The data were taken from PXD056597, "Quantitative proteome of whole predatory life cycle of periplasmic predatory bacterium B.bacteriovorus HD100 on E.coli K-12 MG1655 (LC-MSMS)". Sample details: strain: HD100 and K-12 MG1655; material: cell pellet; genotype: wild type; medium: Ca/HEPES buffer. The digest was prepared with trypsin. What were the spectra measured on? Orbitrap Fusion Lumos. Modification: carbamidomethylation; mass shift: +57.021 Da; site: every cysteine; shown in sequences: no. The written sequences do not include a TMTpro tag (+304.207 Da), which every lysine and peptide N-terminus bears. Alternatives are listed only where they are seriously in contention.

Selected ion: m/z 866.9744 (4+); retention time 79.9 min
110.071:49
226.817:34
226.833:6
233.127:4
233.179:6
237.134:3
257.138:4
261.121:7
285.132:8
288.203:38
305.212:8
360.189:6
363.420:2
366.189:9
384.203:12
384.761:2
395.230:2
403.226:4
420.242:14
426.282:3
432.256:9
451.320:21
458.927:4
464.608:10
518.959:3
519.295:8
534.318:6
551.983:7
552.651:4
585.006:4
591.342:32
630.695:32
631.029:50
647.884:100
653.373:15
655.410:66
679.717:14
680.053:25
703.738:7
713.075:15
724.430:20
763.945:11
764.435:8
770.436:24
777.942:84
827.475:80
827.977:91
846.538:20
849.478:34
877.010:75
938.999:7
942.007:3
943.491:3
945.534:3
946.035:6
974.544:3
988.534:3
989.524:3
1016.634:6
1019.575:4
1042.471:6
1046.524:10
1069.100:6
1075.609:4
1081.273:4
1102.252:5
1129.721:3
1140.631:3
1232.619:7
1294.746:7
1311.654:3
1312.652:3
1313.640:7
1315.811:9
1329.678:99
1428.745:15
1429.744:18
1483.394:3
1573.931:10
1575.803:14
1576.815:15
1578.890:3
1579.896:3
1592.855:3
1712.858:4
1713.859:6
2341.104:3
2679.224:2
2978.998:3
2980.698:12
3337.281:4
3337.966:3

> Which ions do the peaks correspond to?
288.20 -> y2 +LR, 403.23 -> y3 +D, 653.37 -> y5 +HI, 1046.52 -> y8 +TYE, 1232.62 -> y10 +SV, 1329.68 -> y11 +P, 1428.75 -> y12 +V, 1575.80 -> y13 +F, 1712.86 -> y14 +H, 426.28 -> b2^2 +NK, 534.32 -> b4^2 +SE, 591.34 -> b5^2 +N, 1294.75 -> b6 +L, 647.88 -> b6^2, 777.94 -> b8^2 +PY, 827.48 -> b9^2 +V, 877.01 -> b10^2 +V, 945.53 -> b11^2 +H, 630.70 -> b11^3, 679.72 -> b12^3 +F, 1311.65 -> y11-18, 1312.65 -> y11-17, 233.13 -> internal PY-28, 237.13 -> internal VH, 257.14 -> internal HF-28, 261.12 -> internal PY, 285.13 -> internal HF, 360.19 -> internal PYV, 384.20 -> internal VHF, 110.07 -> imm H, 305.21 -> whole tag, 631.03 -> b11^3 isotope, 680.05 -> b12^3 isotope, 827.98 -> b9^2 isotope, 946.04 -> b11^2 isotope, 1429.74 -> y12 isotope, 1576.82 -> y13 isotope, 1713.86 -> y14 isotope

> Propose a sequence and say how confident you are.
1. NKSENLPYVVHFVPSVTYEHIDLR - very strong, 99%

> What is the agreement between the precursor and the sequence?
Since the calculated m/z is 866.9760, the error works out to -1.9 ppm.